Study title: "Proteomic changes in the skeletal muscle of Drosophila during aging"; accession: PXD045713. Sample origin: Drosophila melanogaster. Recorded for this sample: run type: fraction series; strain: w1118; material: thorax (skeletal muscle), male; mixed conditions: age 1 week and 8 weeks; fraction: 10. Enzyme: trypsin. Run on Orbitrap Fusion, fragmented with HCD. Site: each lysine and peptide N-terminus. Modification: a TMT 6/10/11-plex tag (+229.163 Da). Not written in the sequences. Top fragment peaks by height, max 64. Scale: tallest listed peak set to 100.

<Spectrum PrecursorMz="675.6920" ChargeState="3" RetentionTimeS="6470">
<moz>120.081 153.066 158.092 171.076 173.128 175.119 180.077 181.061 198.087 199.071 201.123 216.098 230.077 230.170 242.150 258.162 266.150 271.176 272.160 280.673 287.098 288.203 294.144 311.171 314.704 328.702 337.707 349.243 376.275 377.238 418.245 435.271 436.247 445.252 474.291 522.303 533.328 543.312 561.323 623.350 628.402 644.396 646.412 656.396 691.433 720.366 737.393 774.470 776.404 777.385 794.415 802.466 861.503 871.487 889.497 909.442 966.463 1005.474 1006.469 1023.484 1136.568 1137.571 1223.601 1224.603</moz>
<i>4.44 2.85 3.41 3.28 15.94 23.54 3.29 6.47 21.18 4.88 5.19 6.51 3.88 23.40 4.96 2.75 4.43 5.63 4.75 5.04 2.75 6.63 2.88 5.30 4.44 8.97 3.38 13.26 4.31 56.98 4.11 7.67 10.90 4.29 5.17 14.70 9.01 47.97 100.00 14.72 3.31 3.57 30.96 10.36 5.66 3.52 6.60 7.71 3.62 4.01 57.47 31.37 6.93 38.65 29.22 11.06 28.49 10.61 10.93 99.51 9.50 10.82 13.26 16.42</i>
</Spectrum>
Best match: FPSLQSLGGDGNTSFLR (99%)
PTMs: only the fixed ones
Chemical formula: C87[13C]4H142N23[15N]O28
Calculated mass: 2024.0530 Da
Mass error: +0.6 ppm
Intensity explained: 86%
Bonds covered: 15 of 16
Explained peaks: 175.119 -> y1, 288.203 -> y2, 435.271 -> y3, 522.303 -> y4, 623.350 -> y5, 737.393 -> y6, 794.415 -> y7, 909.442 -> y8, 966.463 -> y9, 1023.484 -> y10, 1136.568 -> y11, 1223.601 -> y12, 377.238 -> b1, 474.291 -> b2, 561.323 -> b3, 802.466 -> b5, 889.497 -> b6, 158.092 -> y1-NH3, 271.176 -> y2-NH3, 418.245 -> y3-NH3, 720.366 -> y6-NH3, 777.385 -> y7-NH3, 1005.474 -> y10-H2O, 543.312 -> b3-H2O, 656.396 -> b4-H2O, 871.487 -> b6-H2O, 349.243 -> a1, 533.328 -> a3, 774.470 -> a5, 861.503 -> a6, 173.128 -> int SL-CO, 198.087 -> int QS-H2O, 201.123 -> int SL, 216.098 -> int QS, 230.077 -> int GGD, 242.150 -> int LQ, 287.098 -> int DGN, 120.081 -> immonium F, 230.170 -> tag ion, 1006.469 -> y10-H2O M+1, 1137.571 -> y11 M+1, 1224.603 -> y12 M+1